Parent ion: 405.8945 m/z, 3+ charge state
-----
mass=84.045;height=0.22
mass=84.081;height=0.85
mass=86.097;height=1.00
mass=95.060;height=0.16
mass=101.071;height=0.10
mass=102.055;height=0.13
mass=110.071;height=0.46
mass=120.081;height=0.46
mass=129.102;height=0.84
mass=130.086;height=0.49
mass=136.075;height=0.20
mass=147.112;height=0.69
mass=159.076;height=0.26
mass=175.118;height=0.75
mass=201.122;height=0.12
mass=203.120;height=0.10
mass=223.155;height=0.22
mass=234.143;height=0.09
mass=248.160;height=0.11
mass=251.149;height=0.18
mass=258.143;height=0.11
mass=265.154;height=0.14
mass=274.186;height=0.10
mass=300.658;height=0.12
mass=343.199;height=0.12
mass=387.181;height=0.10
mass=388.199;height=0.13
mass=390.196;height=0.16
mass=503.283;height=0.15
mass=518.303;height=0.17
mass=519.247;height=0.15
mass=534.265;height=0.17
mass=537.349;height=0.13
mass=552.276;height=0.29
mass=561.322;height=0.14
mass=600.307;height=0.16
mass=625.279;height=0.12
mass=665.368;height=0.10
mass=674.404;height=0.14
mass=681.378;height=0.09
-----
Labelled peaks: y1 +K = 147.112; y3 +NE = 390.196; y4 +I = 503.283; b5 = 600.307; b5(2+) = 300.658; y1-18 = 129.102; y1-17 = 130.086; y2-18 = 258.143; E-18 immonium = 84.045; K-17 immonium = 84.081; L/I immonium = 86.097; E immonium = 102.055
Likeliest peptide: ARKEDLINEK (prob. 0.90)
Mods: none
Chemical formula: C51H90N16O18
Theoretical neutral mass: 1214.6619 Da
Intensity explained: 48%
Bond coverage: 4 of 9
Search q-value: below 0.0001
From protein: Serine/threonine-protein phosphatase 2B catalytic subunit A1 (CNA1, P23287)
Order taken from the database: A1-D5, N8-E9

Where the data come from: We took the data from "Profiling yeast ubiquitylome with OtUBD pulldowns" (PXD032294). The sample material stems from Saccharomyces cerevisiae. Sample details: material: whole cell lysate, affinity pulldown eluate; medium: YPD; time: mid-exponential phase. Digestion of the proteins employed trypsin. Analysis was carried out on Q Exactive.